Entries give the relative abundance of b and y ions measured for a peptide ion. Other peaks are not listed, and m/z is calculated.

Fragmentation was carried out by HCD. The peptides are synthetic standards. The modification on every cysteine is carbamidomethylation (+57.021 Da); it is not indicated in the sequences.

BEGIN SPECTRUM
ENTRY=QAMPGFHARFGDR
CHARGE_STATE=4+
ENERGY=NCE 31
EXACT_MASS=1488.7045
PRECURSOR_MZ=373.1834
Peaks
175.12 38.5 (y1) / 200.10 1.5 (b2)
286.82 23.4 (y7^3+) / 290.15 1.7 (y2)
325.67 2.1 (y5^2+) / 335.84 3.8 (y8^3+)
347.17 3.7 (y3) / 354.85 6.8 (y9^3+)
361.19 39.0 (y6^2+) / 381.86 2.6 (b10^3+)
387.20 53.2 (y10^3+) / 429.72 44.8 (y7^2+)
439.20 2.7 (b12^3+) / 494.24 8.5 (y4)
503.25 26.8 (y8^2+) / 531.77 100.0 (y9^2+)
572.28 4.2 (b10^2+) / 580.29 44.4 (y10^2+)
END SPECTRUM

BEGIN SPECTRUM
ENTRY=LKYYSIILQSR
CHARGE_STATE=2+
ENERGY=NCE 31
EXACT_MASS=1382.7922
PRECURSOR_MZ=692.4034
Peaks
175.12 2.9 (y1) / 242.19 27.7 (b2)
262.15 3.2 (y2) / 390.21 5.9 (y3)
405.25 20.3 (b3) / 503.29 12.5 (y4)
568.31 3.8 (b4) / 616.38 20.8 (y5)
635.86 16.2 (y10^2+) / 655.34 2.9 (b5)
729.46 14.7 (y6) / 768.43 3.3 (b6)
816.49 46.8 (y7) / 881.51 1.6 (b7)
979.56 57.6 (y8) / 994.60 0.7 (b8)
1122.66 0.4 (b9) / 1142.62 100.0 (y9)
1270.72 0.7 (y10)
END SPECTRUM

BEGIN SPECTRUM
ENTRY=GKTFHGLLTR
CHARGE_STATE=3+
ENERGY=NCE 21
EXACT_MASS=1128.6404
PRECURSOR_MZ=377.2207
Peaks
175.12 2.8 (y1) / 186.12 15.0 (b2)
276.17 5.5 (y2) / 286.15 15.8 (b5^2+)
314.66 6.3 (b6^2+) / 348.71 37.8 (y6^2+)
389.25 19.5 (y3) / 422.25 9.9 (y7^2+)
427.75 0.9 (b8^2+) / 434.24 1.1 (b4)
472.77 100.0 (y8^2+) / 478.27 0.6 (b9^2+)
502.33 8.2 (y4) / 536.82 0.9 (y9^2+)
559.36 39.7 (y5) / 571.30 2.6 (b5)
628.32 1.1 (b6) / 696.42 8.5 (y6)
END SPECTRUM

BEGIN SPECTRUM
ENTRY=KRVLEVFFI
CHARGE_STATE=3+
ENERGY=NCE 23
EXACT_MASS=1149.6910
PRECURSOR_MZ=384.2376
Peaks
132.10 97.3 (y1) / 279.17 20.6 (y2)
363.24 26.7 (b6^2+) / 384.27 100.0 (b3)
436.77 90.4 (b7^2+) / 510.31 37.3 (b8^2+)
626.40 24.5 (b5) / 725.47 36.9 (b6)
872.54 95.4 (b7)
END SPECTRUM

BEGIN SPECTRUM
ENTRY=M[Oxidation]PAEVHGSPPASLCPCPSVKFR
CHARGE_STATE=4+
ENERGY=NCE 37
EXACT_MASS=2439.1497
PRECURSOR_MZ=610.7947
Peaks
175.12 39.7 (y1) / 245.10 11.5 (b2)
316.13 4.2 (b3) / 322.19 8.1 (y2)
367.22 7.1 (y6^2+) / 413.18 7.3 (b8^2+)
445.18 6.1 (b4) / 447.24 5.2 (y7^2+)
450.28 11.9 (y3) / 461.71 10.8 (b9^2+)
510.23 11.4 (b10^2+) / 544.24 9.9 (b5)
549.35 8.5 (y4) / 575.78 6.5 (y9^2+)
589.27 7.5 (b12^2+) / 632.32 5.3 (y10^2+)
636.38 16.7 (y5) / 733.44 100.0 (y6)
825.36 17.7 (b8) / 893.47 13.8 (y7)
990.52 71.0 (y8) / 1090.50 4.6 (b11)
1150.55 14.5 (y9)
END SPECTRUM

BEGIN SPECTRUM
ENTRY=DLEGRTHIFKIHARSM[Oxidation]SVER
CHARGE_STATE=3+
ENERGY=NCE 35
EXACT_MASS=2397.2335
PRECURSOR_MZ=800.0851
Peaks
175.12 100.0 (y1) / 229.12 11.4 (b2)
304.16 4.6 (y2) / 358.16 2.9 (b3)
403.23 10.3 (y3) / 405.20 9.7 (b7^2+)
461.74 5.2 (b8^2+) / 476.24 1.8 (y8^2+)
490.26 10.1 (y4) / 535.27 6.1 (b9^2+)
544.77 3.5 (y9^2+) / 571.28 13.3 (b5)
599.32 9.7 (b10^2+) / 601.31 3.4 (y10^2+)
655.86 10.9 (b11^2+) / 672.33 3.5 (b6)
724.39 11.2 (b12^2+) / 738.89 4.1 (y12^2+)
759.91 7.4 (b13^2+) / 809.39 13.5 (b7)
837.96 6.7 (b14^2+) / 863.96 4.3 (y14^2+)
914.49 3.6 (y15^2+) / 922.47 6.4 (b8)
1069.54 4.6 (b9) / 1197.64 3.8 (b10)
END SPECTRUM

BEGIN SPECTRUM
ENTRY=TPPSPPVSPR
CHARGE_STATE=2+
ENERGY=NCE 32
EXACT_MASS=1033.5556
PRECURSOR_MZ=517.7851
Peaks
175.12 15.5 (y1) / 199.11 39.5 (b2)
272.17 5.9 (y2) / 296.16 5.0 (b3)
326.69 49.3 (y6^2+) / 359.20 1.4 (y3)
370.21 1.7 (y7^2+) / 383.19 9.8 (b4)
418.73 17.2 (y8^2+) / 458.27 2.3 (y4)
467.26 87.6 (y9^2+) / 480.25 3.4 (b5)
555.32 8.9 (y5) / 577.30 1.7 (b6)
652.38 29.7 (y6) / 739.41 14.8 (y7)
836.46 100.0 (y8)
END SPECTRUM

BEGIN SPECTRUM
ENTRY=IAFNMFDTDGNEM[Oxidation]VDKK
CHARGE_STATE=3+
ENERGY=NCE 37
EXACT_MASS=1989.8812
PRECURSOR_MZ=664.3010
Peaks
147.11 61.4 (y1) / 185.13 100.0 (b2)
275.21 74.0 (y2) / 332.20 9.2 (b3)
390.23 36.6 (y3) / 446.24 5.1 (b4)
468.73 13.0 (y8^2+) / 489.30 26.7 (y4)
526.24 7.8 (y9^2+) / 576.76 15.5 (y10^2+)
577.28 17.7 (b5) / 634.28 17.3 (y11^2+)
636.34 21.0 (y5) / 707.81 18.1 (y12^2+)
765.38 15.6 (y6) / 773.33 9.5 (y13^2+)
879.42 9.7 (y7) / 936.45 41.1 (y8)
1051.47 25.5 (y9) / 1152.52 24.2 (y10)
1267.55 25.3 (y11) / 1414.62 14.0 (y12)
END SPECTRUM

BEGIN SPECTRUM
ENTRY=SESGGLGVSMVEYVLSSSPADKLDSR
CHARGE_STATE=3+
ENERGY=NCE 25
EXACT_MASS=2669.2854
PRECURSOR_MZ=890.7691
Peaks
175.12 2.4 (y1) / 217.08 33.7 (b2)
262.15 12.2 (y2) / 304.11 10.8 (b3)
361.14 2.4 (b4) / 418.16 4.9 (b5)
531.24 14.2 (b6) / 581.79 2.7 (y11^2+)
588.26 4.9 (b7) / 618.36 2.9 (y5)
638.33 1.5 (y12^2+) / 687.33 8.2 (b8)
769.40 2.5 (y14^2+) / 774.36 1.7 (b9)
804.42 1.9 (y7) / 833.92 4.4 (y15^2+)
883.45 10.2 (y16^2+) / 901.47 5.2 (y8)
948.97 10.9 (y17^2+) / 988.51 2.5 (y9)
992.49 71.4 (y18^2+) / 1042.02 19.5 (y19^2+)
1070.53 100.0 (y20^2+) / 1075.54 4.0 (y10)
1127.08 12.0 (y21^2+) / 1155.59 13.5 (y22^2+)
1162.57 3.9 (y11) / 1184.10 15.5 (y23^2+)
1227.61 34.2 (y24^2+) / 1275.65 2.6 (y12)
END SPECTRUM

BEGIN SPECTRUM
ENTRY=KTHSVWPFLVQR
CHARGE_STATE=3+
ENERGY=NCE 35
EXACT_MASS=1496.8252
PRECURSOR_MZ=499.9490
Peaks
175.12 19.6 (y1) / 201.63 1.0 (y3^2+)
227.62 1.0 (b4^2+) / 230.15 1.5 (b2)
258.17 1.8 (y4^2+) / 277.16 3.5 (b5^2+)
303.18 16.2 (y2) / 331.70 0.8 (y5^2+)
367.21 4.0 (b3) / 370.20 20.9 (b6^2+)
380.23 38.4 (y6^2+) / 402.25 52.8 (y3)
418.72 21.1 (b7^2+) / 454.24 5.2 (b4)
473.27 3.3 (y7^2+) / 492.26 4.2 (b8^2+)
515.33 97.9 (y4) / 548.80 0.6 (b9^2+)
553.31 19.9 (b5) / 662.40 69.0 (y5)
739.39 15.6 (b6) / 759.45 100.0 (y6)
945.53 2.9 (y7) / 983.51 3.3 (b8)
1096.59 0.6 (b9) / 1131.63 0.6 (y9)
END SPECTRUM

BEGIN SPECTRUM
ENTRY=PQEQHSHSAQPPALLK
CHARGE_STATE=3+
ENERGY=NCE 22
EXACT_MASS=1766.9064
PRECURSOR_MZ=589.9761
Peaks
147.11 21.2 (y1) / 226.12 21.0 (b2)
260.20 9.7 (y2) / 355.16 8.6 (b3)
422.69 25.8 (b7^2+) / 466.20 32.1 (b8^2+)
501.72 24.5 (b9^2+) / 531.31 11.8 (y10^2+)
565.75 100.0 (b10^2+) / 638.42 61.4 (y6)
698.32 22.2 (b13^2+) / 754.87 28.7 (b14^2+)
771.90 54.8 (y14^2+) / 811.41 20.7 (b15^2+)
835.93 21.8 (y15^2+) / 924.55 17.7 (y9)
END SPECTRUM

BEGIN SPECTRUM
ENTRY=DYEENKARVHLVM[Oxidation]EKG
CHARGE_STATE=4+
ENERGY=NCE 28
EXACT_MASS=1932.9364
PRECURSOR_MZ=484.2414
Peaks
204.13 2.9 (y2) / 279.10 9.0 (b2)
290.14 2.4 (y5^2+) / 333.18 0.8 (y3)
346.69 3.3 (y6^2+) / 408.14 1.1 (b3)
414.87 0.9 (b10^3+) / 415.22 1.4 (y7^2+)
452.56 2.0 (b11^3+) / 466.59 7.2 (y12^3+)
485.58 1.4 (b12^3+) / 509.61 13.3 (y13^3+)
534.60 1.0 (b13^3+) / 542.80 0.9 (y9^2+)
552.62 100.0 (y14^3+) / 577.61 1.1 (b14^3+)
578.32 4.0 (y10^2+) / 579.28 6.7 (y5)
606.98 12.8 (y15^3+) / 621.80 14.0 (b10^2+)
642.37 1.4 (y11^2+) / 678.34 6.1 (b11^2+)
692.36 1.9 (y6) / 699.39 3.1 (y12^2+)
727.87 1.0 (b12^2+)
END SPECTRUM

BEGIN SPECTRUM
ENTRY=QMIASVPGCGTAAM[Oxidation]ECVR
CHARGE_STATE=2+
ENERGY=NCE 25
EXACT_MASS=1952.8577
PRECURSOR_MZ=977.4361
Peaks
260.11 2.7 (b2) / 373.19 5.7 (b3)
444.23 6.6 (b4) / 531.26 2.4 (b5)
630.33 6.0 (b6) / 662.78 14.0 (y12^2+)
1324.54 100.0 (y12) / 1423.61 2.6 (y13)
1510.64 3.4 (y14) / 1581.68 2.9 (y15)
END SPECTRUM